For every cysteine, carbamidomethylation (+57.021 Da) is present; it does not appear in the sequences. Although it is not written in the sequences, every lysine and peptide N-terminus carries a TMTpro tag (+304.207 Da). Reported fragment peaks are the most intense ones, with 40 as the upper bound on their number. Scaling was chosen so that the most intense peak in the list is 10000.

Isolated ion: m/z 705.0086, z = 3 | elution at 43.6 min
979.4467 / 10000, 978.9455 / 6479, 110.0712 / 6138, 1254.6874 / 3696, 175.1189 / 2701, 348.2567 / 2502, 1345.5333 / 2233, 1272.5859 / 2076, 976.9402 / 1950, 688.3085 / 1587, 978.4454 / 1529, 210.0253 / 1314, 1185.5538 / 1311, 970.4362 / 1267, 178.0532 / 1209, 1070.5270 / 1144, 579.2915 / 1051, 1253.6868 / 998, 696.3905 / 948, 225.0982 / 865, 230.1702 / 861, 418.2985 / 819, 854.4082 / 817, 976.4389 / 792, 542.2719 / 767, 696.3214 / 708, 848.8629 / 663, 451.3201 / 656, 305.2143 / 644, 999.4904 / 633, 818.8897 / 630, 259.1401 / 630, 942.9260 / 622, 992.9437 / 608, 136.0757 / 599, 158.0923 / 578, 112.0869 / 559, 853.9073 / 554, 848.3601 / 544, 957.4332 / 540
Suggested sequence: LHGRPGCCYETAMTR (90%)
Modifications: only the fixed ones | Chemical formula: C81[13C]7H142N26[15N]2O26S3 | Theoretical neutral mass: 2111.9988 Da | Precursor mass error: +2.5 ppm | Cleavages seen: 5 of 14 | Neutral mass: 2112.004 Da | Order not fixed by the main ion series: H2-R4, P5-E10, T11-A12, M13-T14
Annotated peaks: Imm-H at 110.0712, y1 at 175.1189, y11 at 1345.5333, y5 at 579.2915, b1 at 418.2985, b12++ M+1 at 854.4082, y14++ M+1 at 848.8629, whole tag at 305.2143, y2-NH3 at 259.1401, Imm-Y at 136.0757, y1-NH3 at 158.0923, Imm-R-NH3 at 112.0869, b12++ at 853.9073, y14++ at 848.3601

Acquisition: The study covers Acyrthosiphon pisum and Mus musculus. Sample conditions: material: tissue membrane protein fraction (pooled TMT mix of six tissues); tmt channels: kidney, heart, brain, liver, brown adipose tissue, white adipose tissue (2 replicates each), tissue mixture; extract: SDC-ACE enriched de-palmitoylated peptides; method: TMTpro labelling, high pH RP fractionation, Orbitrap Exploris 480, HCD; fraction: high pH fraction 04. The proteins were cleaved with trypsin. Note that fragmentation was by HCD.